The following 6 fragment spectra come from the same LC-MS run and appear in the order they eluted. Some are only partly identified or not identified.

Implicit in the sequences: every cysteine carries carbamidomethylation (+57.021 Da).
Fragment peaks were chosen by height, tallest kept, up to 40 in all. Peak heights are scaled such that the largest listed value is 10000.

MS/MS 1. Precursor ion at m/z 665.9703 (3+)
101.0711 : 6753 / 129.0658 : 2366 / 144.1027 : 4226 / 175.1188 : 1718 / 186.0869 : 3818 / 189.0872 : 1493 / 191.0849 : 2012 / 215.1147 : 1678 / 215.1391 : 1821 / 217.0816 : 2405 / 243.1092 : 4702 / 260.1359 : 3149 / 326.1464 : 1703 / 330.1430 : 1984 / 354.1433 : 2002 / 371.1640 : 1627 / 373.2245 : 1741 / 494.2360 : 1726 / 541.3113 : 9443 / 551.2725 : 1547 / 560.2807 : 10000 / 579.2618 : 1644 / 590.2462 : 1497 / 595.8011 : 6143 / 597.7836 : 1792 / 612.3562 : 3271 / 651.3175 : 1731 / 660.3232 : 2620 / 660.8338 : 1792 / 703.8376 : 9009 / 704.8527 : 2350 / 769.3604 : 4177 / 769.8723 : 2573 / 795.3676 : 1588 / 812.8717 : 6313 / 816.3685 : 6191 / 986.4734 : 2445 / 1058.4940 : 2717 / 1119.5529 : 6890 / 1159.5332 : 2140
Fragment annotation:
101.0711,a2
129.0658,b2
175.1188,y1
186.0869,b3
189.0872,internal SE-CO
215.1147,a4
217.0816,internal SE
243.1092,b4
330.1430,internal GGQS
354.1433,b5-NH3
371.1640,b5
373.2245,y3
541.3113,y5
551.2725,y11-H2O++
560.2807,y11++
595.8011,y12++
612.3562,y6
651.3175,y13-H2O++
660.3232,y13++
703.8376,y14++
769.3604,y15++
812.8717,y16++
1119.5529,y11
Putative peptide: GAGGQSMSEAPTGDHAPAPTR with an M+1 precursor (high, 85%)
PTMs: none
Explained intensity: 69%
From protein: Latent-transforming growth factor beta-binding protein 2 (LTBP2, Q14767)
Protein's organism: Homo sapiens
Residues the ladder does not order: G1-A2, P11-H15, P17-A18, P19-T20

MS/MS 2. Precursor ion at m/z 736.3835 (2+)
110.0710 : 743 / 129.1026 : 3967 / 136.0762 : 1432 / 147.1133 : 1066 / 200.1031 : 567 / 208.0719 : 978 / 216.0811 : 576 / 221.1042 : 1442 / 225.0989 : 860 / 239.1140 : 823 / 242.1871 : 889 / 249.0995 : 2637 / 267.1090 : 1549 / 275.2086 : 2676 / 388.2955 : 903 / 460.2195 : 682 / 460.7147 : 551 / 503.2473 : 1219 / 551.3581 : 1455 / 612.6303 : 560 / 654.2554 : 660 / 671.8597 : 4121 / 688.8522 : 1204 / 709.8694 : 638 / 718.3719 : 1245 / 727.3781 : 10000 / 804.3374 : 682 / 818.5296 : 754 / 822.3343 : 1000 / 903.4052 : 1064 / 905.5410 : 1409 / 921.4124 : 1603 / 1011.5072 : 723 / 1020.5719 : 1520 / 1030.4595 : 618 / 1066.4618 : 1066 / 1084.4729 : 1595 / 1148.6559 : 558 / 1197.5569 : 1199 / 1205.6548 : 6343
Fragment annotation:
110.0710,imm. H
129.1026,y1-H2O
136.0762,imm. Y
147.1133,y1
239.1140,a2
242.1871,internal LK
249.0995,b2-H2O
267.1090,b2
275.2086,y2
388.2955,y3
551.3581,y4
654.2554,b6
671.8597,y12++
727.3781,parent-H2O++
804.3374,b8-H2O
818.5296,y7
822.3343,b8
903.4052,b9-H2O
905.5410,y8
921.4124,b9
1020.5719,y9
1066.4618,b10-H2O
1084.4729,b10
1197.5569,b11
1205.6548,y11
Putative peptide: (ac)-SHGQDSPAVYLKK (very high, 99%)
PTMs: acetylation on the N-terminus
Error: +3.9 ppm
Explained intensity: 80%
From protein: Thyroglobulin (TG, P01266)
Protein's organism: Homo sapiens
Residues the ladder does not order: G3-Q4, P7-A8

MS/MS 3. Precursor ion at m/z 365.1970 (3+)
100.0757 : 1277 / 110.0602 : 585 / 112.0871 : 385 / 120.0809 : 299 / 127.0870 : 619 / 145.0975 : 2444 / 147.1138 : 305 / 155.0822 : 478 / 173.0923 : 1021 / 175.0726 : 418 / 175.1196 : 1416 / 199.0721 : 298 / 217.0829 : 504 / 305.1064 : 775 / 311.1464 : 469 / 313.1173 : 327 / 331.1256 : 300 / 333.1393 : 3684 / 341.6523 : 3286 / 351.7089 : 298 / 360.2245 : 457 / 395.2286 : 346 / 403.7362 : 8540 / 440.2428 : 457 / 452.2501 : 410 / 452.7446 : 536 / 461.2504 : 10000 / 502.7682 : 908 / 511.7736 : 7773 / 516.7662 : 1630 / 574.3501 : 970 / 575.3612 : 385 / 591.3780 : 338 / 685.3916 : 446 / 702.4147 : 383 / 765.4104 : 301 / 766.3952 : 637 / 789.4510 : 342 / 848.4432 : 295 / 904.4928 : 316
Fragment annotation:
112.0871,imm. R-NH3
120.0809,imm. F
145.0975,a2
155.0822,b2-H2O
173.0923,b2
175.1196,y1
199.0721,internal TN(deam)-H2O
217.0829,internal TN(deam)
313.1173,internal N(deam)SQ-H2O
331.1256,internal N(deam)SQ
351.7089,y5-NH3++
360.2245,y5++
403.7362,y6++
452.2501,y7-H2O++
461.2504,y7++
502.7682,y8-H2O++
511.7736,y8++
574.3501,y4-NH3
591.3780,y4
702.4147,y5-NH3
Putative peptide: ATN(deam)SQLFRR (very high, 99%)
PTMs: deamidation on N3
Error: +1.4 ppm
Explained intensity: 69%
From protein: Thyroglobulin (TG, P01266)
Protein's organism: Homo sapiens
Residues the ladder does not order: L6-R8

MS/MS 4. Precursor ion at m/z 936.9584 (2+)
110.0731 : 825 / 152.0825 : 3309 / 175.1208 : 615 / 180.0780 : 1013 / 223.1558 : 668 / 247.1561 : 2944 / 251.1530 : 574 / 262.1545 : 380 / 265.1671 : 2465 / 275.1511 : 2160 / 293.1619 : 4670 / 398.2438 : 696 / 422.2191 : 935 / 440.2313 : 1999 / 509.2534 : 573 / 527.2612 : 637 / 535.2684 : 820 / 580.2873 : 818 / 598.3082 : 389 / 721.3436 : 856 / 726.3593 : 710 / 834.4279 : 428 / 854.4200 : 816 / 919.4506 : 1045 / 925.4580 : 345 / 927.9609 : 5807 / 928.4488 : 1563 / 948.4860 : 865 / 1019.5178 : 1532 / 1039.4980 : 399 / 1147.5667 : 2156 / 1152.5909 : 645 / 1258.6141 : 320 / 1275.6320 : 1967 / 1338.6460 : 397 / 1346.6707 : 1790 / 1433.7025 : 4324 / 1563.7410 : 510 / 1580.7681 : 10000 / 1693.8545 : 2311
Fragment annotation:
110.0731,imm. H
152.0825,a1
175.1208,y1
180.0780,b1
262.1545,y2
265.1671,a2
275.1511,b2-H2O
293.1619,b2
422.2191,b3-H2O
440.2313,b3
509.2534,b4-H2O
527.2612,b4
535.2684,y4
580.2873,b5-H2O
598.3082,b5
721.3436,y5
726.3593,b6
834.4279,y6
854.4200,b7
925.4580,b8
927.9609,parent-H2O++
928.4488,parent-NH3++
948.4860,y7
1019.5178,y8
1039.4980,b9
1147.5667,y9
1152.5909,b10
1258.6141,y10-NH3
1275.6320,y10
1338.6460,b11
1346.6707,y11
1433.7025,y12
1563.7410,y13-NH3
1580.7681,y13
1693.8545,y14
Putative peptide: (ac)-HLFSAQQANLWCLSR (very high, 99%)
PTMs: acetylation on the N-terminus
Error: -4.2 ppm
Explained intensity: 91%
From protein: Thyroglobulin (TG, P01266)
Protein's organism: Homo sapiens
Residues the ladder does not order: C12-L13

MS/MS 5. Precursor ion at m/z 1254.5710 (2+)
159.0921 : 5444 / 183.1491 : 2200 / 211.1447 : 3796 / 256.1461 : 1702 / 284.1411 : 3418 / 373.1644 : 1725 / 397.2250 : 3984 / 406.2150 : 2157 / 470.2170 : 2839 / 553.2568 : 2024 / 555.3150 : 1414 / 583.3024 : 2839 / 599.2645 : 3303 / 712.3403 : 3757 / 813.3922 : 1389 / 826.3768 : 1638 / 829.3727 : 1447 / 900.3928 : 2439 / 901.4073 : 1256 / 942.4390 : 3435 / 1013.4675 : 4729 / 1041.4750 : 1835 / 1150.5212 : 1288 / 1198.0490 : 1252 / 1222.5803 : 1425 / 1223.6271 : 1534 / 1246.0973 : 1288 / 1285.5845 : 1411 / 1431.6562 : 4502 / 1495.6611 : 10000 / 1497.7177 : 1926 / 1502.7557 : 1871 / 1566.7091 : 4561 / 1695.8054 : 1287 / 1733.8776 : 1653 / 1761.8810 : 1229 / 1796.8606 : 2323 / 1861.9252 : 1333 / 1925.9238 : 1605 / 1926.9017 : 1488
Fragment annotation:
159.0921,imm. W
183.1491,a2
211.1447,b2
256.1461,internal PW-CO
284.1411,internal PW
373.1644,internal WW
397.2250,b3
406.2150,y3
470.2170,internal PWW
553.2568,y4
583.3024,b4
599.2645,internal PWWE
712.3403,b5
813.3922,b6
826.3768,y6
942.4390,b7
1013.4675,b8
1223.6271,b10
1431.6562,y12-CH4SO
1495.6611,y12
1566.7091,y13
Putative peptide: LPWWETEAPLEDSQCLM(ox)MQK (high, 95%)
PTMs: oxidation on M17
Error: +4.1 ppm
Explained intensity: 70%
From protein: Thyroglobulin (TG, P01266)
Protein's organism: Homo sapiens
Residues the ladder does not order: L1-P2, P9-L10, E11-Q14, C15-L16, M18-K20

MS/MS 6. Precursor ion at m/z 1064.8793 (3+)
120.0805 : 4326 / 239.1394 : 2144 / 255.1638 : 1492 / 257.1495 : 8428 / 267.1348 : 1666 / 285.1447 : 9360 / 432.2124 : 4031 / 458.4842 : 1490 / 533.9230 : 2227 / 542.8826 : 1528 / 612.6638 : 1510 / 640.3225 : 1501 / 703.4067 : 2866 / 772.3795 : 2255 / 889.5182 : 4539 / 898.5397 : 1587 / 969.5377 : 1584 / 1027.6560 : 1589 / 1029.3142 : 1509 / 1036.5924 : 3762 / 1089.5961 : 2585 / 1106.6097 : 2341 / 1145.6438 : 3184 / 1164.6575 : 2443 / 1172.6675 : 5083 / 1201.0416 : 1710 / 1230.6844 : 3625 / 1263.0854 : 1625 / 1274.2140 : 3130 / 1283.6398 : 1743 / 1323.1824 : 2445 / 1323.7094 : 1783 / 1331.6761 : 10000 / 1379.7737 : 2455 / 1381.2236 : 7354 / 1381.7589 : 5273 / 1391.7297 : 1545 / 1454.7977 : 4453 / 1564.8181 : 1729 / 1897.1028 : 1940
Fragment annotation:
120.0805,imm. F
257.1495,a2
267.1348,b2-H2O
285.1447,b2
432.2124,b3
703.4067,y6
1323.1824,y24-NH3++
1331.6761,y24++
1381.2236,y25++
1564.8181,y14
Putative peptide: (ac)-ELFVDSGLLRPMVEGQSQQFSVSENLLK (low, 60%)

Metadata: Biological source: Homo sapiens. The protease here was trypsin. The peptide ions were fragmented by HCD.